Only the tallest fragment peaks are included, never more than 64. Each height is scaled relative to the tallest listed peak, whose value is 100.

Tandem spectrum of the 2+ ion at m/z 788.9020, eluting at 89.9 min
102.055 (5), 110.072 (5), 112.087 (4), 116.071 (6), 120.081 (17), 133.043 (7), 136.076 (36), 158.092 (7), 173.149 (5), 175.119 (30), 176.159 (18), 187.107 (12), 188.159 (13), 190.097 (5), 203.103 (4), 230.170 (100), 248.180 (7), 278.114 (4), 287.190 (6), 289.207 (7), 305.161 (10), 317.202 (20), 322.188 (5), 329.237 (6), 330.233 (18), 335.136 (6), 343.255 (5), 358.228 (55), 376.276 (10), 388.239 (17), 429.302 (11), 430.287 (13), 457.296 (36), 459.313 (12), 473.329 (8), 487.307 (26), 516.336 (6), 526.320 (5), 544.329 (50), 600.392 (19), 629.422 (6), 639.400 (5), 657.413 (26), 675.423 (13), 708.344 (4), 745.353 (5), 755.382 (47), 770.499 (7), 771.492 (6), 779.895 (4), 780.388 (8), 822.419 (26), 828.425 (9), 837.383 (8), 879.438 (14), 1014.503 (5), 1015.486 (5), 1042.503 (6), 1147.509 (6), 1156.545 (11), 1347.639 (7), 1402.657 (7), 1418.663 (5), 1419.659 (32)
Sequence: [TMT6plex]-SLNYDGYNVFR
P(correct): 99%
Mass error: +0.6 ppm; Organism: Equus caballus; Precursor neutral mass: 1575.789 Da; Termini: one end was not made by the enzyme; Order taken from the database: Y4-D5
Peak identities: {"112.087": "Imm-R-NH3", "120.081": "Imm-F", "136.076": "Imm-Y", "158.092": "y1-NH3", "175.119": "y1", "230.170": "whole tag", "289.207": "a1", "305.161": "y2-NH3", "317.202": "b1", "322.188": "y2", "335.136": "internal-GYN", "430.287": "b2", "516.336": "a3", "526.320": "b3-H2O", "544.329": "b3", "755.382": "y6", "779.895": "parent-H2O++", "780.388": "parent-NH3++", "822.419": "b5", "879.438": "b6", "1014.503": "a7", "1042.503": "b7", "1147.509": "y9", "1156.545": "b8"}

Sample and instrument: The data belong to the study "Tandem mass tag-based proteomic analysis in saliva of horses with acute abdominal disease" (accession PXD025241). Organism of origin: Equus caballus. Sample details: material: saliva; mixed conditions: acute abdominal disease and healthy horses with pooled internal standard. Proteins were cut into peptides with trypsin. Mass spectrometer: Q Exactive Plus.